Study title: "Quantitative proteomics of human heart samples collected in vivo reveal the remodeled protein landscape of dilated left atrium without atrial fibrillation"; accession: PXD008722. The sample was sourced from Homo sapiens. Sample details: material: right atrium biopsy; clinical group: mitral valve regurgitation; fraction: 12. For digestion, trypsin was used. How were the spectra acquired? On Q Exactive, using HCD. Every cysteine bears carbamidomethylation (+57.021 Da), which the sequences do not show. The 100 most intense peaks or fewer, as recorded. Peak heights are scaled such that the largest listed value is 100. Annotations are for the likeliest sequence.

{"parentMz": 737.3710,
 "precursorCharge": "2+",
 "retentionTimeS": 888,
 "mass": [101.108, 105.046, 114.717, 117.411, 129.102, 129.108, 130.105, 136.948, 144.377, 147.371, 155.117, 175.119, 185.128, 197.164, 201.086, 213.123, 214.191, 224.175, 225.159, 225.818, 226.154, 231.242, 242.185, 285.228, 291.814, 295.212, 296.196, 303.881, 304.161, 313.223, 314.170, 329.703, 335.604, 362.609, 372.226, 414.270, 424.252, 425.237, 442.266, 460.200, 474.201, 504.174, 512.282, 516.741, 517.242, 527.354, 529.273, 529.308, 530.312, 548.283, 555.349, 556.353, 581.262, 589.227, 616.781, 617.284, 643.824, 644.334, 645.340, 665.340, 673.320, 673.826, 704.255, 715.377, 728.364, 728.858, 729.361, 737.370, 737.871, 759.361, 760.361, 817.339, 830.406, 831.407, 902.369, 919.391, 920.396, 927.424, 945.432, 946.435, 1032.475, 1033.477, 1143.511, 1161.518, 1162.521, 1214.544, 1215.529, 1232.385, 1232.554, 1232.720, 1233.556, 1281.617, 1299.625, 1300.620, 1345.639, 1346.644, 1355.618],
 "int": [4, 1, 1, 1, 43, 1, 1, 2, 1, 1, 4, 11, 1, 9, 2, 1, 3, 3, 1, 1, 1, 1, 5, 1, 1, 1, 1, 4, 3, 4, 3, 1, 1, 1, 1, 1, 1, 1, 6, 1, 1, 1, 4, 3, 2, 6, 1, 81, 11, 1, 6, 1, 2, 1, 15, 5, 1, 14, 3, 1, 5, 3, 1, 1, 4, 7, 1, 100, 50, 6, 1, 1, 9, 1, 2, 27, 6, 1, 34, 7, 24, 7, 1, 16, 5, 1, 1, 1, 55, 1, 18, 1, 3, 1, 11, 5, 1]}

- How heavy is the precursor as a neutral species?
  Evaluating 2 × (m/z − 1.00728) gives 1472.727 Da.

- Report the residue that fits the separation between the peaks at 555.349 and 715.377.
  The gap is 160.028, which matches cysteine (C) with carbamidomethylation, residue mass 160.031.

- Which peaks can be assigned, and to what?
  * 101.108 = a1
* 175.119 = y1
* 185.128 = int IA
* 201.086 = int AE
* 214.191 = a2
* 224.175 = b2-H2O
* 225.159 = b2-NH3
* 226.154 = int PK
* 242.185 = b2
* 285.228 = a3
* 295.212 = b3-H2O
* 296.196 = b3-NH3
* 304.161 = y2
* 313.223 = b3
* 314.170 = int IAE
* 414.270 = a4
* 424.252 = b4-H2O
* 425.237 = b4-NH3
* 442.266 = b4
* 460.200 = y7++
* 474.201 = int AELC
* 504.174 = int LCDD
* 512.282 = y4-NH3
* 516.741 = y8++
* 517.242 = y8++ iso1
* 527.354 = a5
* 529.308 = y4
* 530.312 = y4 iso1
* 555.349 = b5
* 556.353 = b5 iso1
* 581.262 = y9++
* 616.781 = y10++
* 617.284 = y10++ iso1
* 644.334 = y5
* 645.340 = y5 iso1
* 673.320 = y11++
* 673.826 = y11++ iso1
* 715.377 = b6
* 728.364 = prec-H2O++
* 728.858 = prec-NH3++
* 729.361 = prec-NH3++ iso1
* 737.370 = prec++
* 737.871 = prec++ iso1
* 759.361 = y6
* 760.361 = y6 iso1
* 830.406 = b7
* 831.407 = b7 iso1
* 902.369 = y7-NH3
* 919.391 = y7
* 920.396 = y7 iso1
* 927.424 = b8-H2O
* 945.432 = b8
* 946.435 = b8 iso1
* 1032.475 = y8
* 1033.477 = y8 iso1
* 1143.511 = y9-H2O
* 1161.518 = y9
* 1162.521 = y9 iso1
* 1214.544 = y10-H2O
* 1215.529 = y10-NH3
* 1232.554 = y10
* 1233.556 = y10 iso1
* 1281.617 = b11-H2O
* 1299.625 = b11
* 1300.620 = b11 iso1
* 1345.639 = y11
* 1346.644 = y11 iso1

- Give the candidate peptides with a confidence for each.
  KIAELCDDPKER
Confidence: 0.99